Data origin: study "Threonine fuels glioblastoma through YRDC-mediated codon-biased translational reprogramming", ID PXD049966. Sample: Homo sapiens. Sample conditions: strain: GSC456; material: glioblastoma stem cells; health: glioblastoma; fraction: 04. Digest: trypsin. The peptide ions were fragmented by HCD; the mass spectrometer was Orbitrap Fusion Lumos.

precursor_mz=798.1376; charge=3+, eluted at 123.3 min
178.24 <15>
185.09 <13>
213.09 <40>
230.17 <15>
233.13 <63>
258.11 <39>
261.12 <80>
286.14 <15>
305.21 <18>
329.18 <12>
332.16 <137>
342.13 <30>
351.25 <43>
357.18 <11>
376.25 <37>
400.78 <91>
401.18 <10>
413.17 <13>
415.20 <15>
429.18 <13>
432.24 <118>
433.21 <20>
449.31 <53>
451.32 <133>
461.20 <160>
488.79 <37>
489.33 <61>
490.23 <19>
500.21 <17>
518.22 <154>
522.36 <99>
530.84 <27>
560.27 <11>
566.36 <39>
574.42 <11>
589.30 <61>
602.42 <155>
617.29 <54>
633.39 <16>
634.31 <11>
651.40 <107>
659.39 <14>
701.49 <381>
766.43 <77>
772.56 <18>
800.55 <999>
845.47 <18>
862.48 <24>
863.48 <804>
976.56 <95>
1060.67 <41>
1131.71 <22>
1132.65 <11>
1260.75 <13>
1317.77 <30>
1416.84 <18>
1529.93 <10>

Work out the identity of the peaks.
451.32 (y1), 522.36 (y2), 651.40 (y3), 766.43 (y4), 863.48 (y5), 432.24 (y5²⁺), 976.56 (y6), 488.79 (y6²⁺), 1132.65 (y8), 376.25 (b1), 489.33 (b2), 602.42 (b3), 701.49 (b4), 800.55 (b5), 1060.67 (b7), 1131.71 (b8), 1260.75 (b9), 1317.77 (b10), 1416.84 (b11), 1529.93 (b12), 633.39 (y3-H2O), 845.47 (y5-H2O), 574.42 (a3), 772.56 (a5), 185.09 (int(PD-CO)), 213.09 (int(PD)), 233.13 (int(PY-CO)), 258.11 (int(AEG)), 261.12 (int(PY)), 286.14 (int(EGV)), 332.16 (int(PYA)), 342.13 (int(PDE)), 357.18 (int(AEGV)), 413.17 (int(PDEA)), 461.20 (int(PYAE)), 518.22 (int(PYAEG)), 617.29 (int(PYAEGV)), 305.21 (tag ion)

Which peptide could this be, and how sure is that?
[TMTpro]-ALIVVPYAEGVIPDEAK[TMTpro]
Chance of being right: 99%
Runners-up: -

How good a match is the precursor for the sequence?
Theoretical m/z 798.1376; mass error 0.0 ppm.

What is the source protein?
Serine/arginine-rich splicing factor 11 (SRSF11, Q05519), residues 104 to 120.

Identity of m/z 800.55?
Peak m/z 800.55 -> b5: the first 5 residues (ALIVV), charge 1+.

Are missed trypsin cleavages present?
No site was missed.